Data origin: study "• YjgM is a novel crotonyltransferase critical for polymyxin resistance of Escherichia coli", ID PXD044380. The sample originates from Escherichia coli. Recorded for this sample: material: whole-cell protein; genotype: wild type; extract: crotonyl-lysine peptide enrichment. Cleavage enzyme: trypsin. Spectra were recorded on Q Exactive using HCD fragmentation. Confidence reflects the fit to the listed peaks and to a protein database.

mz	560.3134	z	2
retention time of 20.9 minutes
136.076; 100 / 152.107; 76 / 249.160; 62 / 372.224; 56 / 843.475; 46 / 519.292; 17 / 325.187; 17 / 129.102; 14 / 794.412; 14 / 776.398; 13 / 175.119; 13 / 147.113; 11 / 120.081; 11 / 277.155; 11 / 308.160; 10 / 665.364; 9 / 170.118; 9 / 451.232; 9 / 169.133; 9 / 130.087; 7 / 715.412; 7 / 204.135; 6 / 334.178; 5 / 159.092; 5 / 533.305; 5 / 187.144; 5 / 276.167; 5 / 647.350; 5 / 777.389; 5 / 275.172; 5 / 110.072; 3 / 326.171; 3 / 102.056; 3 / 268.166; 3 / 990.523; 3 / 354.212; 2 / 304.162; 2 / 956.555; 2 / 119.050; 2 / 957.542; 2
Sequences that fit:
- YLGAK(cr)FPGAK: 99%
Mods: crotonylation on K5; Chemical formula: C55H82N12O13; Explained intensity: 64%; Bond coverage: 8 of 9; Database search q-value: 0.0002; From protein: 2-oxoglutarate dehydrogenase E1 component (sucA, P0AFG5); Position in protein: 216-225; Observed mass: 1118.612 Da; Order not shown by the fragments: G8-A9
Matched peaks: 120.081 immonium F, 129.102 y1-H2O, 130.087 y1-NH3, 136.076 immonium Y, 147.113 y1, 249.160 a2, 268.166 internal AK(cr), 275.172 y3, 277.155 b2, 325.187 internal GAK(cr), 334.178 b3, 354.212 y4-H2O, 372.224 y4, 519.292 y5, 715.412 y6, 843.475 y8, 956.555 y9